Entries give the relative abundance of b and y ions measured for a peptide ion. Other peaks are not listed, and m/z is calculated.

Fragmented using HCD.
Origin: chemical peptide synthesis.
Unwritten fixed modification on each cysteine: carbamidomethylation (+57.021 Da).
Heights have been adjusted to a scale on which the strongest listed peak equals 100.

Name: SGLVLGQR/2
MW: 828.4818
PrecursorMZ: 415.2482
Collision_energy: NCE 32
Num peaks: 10
145.061 7 b2
175.119 15 y1
258.145 47 b3
303.178 3 y2
357.213 6 b4
360.199 51 y3
473.283 100 y4
572.352 67 y5
685.436 6 y6
742.457 4 y7

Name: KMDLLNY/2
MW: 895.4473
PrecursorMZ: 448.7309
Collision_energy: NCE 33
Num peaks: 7
182.081 79 y1
260.143 5 b2
296.124 16 y2
375.170 26 b3
488.254 100 b4
601.338 25 b5
715.381 9 b6

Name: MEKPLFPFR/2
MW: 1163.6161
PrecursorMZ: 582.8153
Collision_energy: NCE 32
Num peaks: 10
175.119 4 y1
261.090 8 b2
388.726 6 y6++
419.240 8 y3
452.774 18 y7++
566.309 8 y4
679.393 6 y5
776.445 100 y6
904.540 8 y7
1033.583 3 y8

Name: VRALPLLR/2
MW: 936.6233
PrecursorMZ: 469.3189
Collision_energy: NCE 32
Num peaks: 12
175.119 100 y1
256.177 18 b2
269.179 20 b5++
288.203 4 y2
327.214 6 b3
419.785 15 y7++
440.298 35 b4
498.340 57 y4
611.424 19 y5
650.435 83 b6
682.461 100 y6
763.519 54 b7

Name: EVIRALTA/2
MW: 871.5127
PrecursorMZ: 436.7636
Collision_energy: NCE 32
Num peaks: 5
229.118 18 b2
342.202 2 b3
531.325 100 y5
644.409 67 y6
743.477 2 y7

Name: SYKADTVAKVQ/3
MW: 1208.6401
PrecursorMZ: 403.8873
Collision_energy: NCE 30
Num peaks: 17
147.076 41 y1
223.142 2 y4++
246.145 49 y2
251.103 6 b2
272.676 3 y5++
283.134 4 b5++
374.240 19 y3
379.198 3 b3
380.714 3 y7++
445.277 100 y4
450.235 9 b4
480.280 9 y9++
544.345 10 y5
565.262 15 b5
645.393 3 y6
666.309 29 b6
760.420 6 y7

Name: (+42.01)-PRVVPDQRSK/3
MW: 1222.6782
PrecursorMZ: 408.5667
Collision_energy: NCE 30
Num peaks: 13
147.113 8 y1
247.658 3 b4++
259.656 37 y4++
296.172 18 b2
365.696 55 y6++
395.240 92 b3
494.309 100 b4
495.778 4 b8++
518.305 51 y4
539.294 5 b9++
633.331 55 y5
706.388 33 b6
730.384 45 y6

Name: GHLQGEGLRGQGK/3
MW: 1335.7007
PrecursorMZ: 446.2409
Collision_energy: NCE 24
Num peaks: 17
147.113 2 y1
195.088 48 b2
204.134 2 y2
308.172 14 b3
358.214 8 y7++
389.214 1 y4
436.230 4 b4
451.246 14 y9++
474.754 1 b9++
493.252 1 b5
515.275 32 y10++
567.294 3 b11++
571.817 100 y11++
595.805 6 b12++
622.294 3 b6
715.421 2 y7
901.485 7 y9

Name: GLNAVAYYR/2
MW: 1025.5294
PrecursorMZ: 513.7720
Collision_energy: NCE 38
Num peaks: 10
171.113 24 b2
175.119 24 y1
285.156 39 b3
338.182 13 y2
356.193 15 b4
501.246 21 y3
572.283 100 y4
671.351 63 y5
742.388 35 y6
856.431 42 y7

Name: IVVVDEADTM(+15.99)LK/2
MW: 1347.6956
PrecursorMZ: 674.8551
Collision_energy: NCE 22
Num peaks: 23
147.113 4 y1
213.160 100 b2
260.197 3 y2
312.228 64 b3
407.232 3 y3
411.297 20 b4
508.280 7 y4
519.245 4 y9++
526.324 9 b5
568.779 40 y10++
618.313 4 y11++
623.307 14 y5
655.366 5 b6
694.344 20 y6
726.403 5 b7
823.387 19 y7
841.430 3 b8
938.414 79 y8
1037.482 75 y9
1089.513 1 b10
1136.550 95 y10
1202.597 2 b11
1235.619 4 y11